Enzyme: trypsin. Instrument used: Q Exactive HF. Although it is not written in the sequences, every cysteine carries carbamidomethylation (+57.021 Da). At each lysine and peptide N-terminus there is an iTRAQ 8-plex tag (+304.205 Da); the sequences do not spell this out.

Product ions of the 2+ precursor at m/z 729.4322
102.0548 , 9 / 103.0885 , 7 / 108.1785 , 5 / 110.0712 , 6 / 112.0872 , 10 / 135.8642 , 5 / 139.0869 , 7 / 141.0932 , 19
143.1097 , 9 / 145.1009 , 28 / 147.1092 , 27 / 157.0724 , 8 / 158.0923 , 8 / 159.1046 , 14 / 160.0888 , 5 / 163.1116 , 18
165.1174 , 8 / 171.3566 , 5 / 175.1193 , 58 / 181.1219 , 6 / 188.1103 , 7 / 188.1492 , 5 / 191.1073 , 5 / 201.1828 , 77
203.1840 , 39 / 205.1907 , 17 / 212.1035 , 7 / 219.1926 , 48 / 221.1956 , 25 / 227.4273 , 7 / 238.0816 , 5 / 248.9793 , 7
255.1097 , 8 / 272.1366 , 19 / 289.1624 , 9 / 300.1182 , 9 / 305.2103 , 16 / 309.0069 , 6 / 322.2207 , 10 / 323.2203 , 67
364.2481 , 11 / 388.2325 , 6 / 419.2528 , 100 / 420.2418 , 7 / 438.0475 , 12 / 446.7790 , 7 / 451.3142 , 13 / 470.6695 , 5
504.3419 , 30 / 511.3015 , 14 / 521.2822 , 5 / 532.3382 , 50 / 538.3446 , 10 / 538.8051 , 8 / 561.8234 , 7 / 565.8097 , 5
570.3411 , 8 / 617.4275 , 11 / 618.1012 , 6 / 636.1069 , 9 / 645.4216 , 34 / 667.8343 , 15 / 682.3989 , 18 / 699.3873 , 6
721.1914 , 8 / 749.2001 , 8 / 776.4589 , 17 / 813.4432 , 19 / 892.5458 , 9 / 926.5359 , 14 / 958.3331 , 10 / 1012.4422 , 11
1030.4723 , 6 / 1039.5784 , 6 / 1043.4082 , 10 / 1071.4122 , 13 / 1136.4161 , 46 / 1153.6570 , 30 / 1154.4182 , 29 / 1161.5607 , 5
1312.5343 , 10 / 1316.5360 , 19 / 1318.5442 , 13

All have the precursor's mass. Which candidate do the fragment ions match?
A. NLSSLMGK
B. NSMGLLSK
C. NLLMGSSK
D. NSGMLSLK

C = NLLMGSSK.

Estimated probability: 98%
Ions assigned:
tag ion	305.2103
b1	419.2528
y1	451.3142
a2	504.3419
y7-H2O++	511.3015
b2	532.3382
y2	538.3446
a3	617.4275
b3	645.4216
y4	682.3989
b4	776.4589
y5	813.4432
y6	926.5359